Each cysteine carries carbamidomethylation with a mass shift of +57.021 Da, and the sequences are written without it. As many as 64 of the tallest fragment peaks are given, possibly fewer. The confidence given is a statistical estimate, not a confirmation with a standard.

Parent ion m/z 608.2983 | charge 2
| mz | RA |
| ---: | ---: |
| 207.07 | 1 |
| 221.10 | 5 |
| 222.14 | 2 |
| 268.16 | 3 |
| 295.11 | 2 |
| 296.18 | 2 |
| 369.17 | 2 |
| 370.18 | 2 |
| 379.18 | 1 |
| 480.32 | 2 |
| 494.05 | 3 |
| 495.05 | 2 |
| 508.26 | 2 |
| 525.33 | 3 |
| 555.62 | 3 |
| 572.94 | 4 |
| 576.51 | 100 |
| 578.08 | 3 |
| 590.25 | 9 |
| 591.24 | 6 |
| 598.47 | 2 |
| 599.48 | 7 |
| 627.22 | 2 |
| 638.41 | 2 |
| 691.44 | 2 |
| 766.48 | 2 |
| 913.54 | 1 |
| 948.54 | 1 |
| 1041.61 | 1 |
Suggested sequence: [Gln->pyro-Glu]-QRQELQM[Oxidation]QR
Chance of being right: 90%
Also possible: none in contention
Chemical formula: C48H82N18O17S
Mass error: -0.5 ppm
Matched intensity: 13%
Source protein: Transcription regulatory protein SNF2 (SNF2, P22082)
Protein's organism: Saccharomyces cerevisiae
Observed mass: 1214.582 Da
Stretches of unproven order: Q1-R2, Q3-E4
Labelled peaks:
- y5, 691.44
- y7, 948.54
- b2, 268.16
- b4, 525.33
- b5, 638.41
- b6, 766.48
- b7, 913.54
- b8, 1041.61
- b4-NH3, 508.26
- prec-H2O²⁺, 599.48

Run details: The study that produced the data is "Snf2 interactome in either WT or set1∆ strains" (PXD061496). Species sampled: Saccharomyces cerevisiae. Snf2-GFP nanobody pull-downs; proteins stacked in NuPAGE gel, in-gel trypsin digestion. The proteins underwent trypsin digestion. Run on Orbitrap Fusion. The fragment scans are low resolution (about ±0.5 m/z).